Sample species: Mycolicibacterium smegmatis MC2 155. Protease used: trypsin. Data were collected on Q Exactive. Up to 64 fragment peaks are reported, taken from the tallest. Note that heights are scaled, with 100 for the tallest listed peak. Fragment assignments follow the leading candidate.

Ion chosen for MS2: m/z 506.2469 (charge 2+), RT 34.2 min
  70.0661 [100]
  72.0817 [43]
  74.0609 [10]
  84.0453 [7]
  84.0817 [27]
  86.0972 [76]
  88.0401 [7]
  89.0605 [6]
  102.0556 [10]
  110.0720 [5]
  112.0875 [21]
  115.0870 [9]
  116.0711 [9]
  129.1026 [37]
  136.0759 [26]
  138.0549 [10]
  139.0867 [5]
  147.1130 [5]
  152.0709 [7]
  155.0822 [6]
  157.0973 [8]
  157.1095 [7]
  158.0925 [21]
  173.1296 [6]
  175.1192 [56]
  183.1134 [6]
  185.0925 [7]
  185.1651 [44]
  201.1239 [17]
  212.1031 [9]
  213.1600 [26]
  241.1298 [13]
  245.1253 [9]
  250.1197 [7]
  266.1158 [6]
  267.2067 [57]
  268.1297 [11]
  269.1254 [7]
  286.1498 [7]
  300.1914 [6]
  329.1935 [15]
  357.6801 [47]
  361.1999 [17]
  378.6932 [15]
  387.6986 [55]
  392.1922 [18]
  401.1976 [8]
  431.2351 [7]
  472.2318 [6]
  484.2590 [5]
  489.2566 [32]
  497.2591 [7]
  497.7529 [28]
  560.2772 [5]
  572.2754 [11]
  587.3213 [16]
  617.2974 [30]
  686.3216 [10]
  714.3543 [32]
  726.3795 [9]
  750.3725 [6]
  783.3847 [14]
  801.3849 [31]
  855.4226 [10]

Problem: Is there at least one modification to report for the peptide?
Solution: The answer is no.

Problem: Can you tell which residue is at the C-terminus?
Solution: Arginine, R.

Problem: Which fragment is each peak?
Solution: 175.12 is y1 +R; 329.19 is y3 +PG; 572.28 is y5 +NE; 686.32 is y6 +N; 783.38 is y7 +P; 392.19 is y7 2+; 157.11 is y1-H2O; 158.09 is y1-NH3; 201.12 is a2; 70.07 is Imm-P; 84.05 is Imm-E-H2O; 86.10 is Imm-L/I; 88.04 is Imm-D; 102.06 is Imm-E; 112.09 is Imm-R-NH3

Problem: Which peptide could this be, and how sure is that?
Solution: LDPNNEPGR
Probability correct: 0.99

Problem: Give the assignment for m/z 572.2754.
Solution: The peak at m/z 572.2754 is the ion y5, which here means the last 5 residues (NEPGR), charge 1+.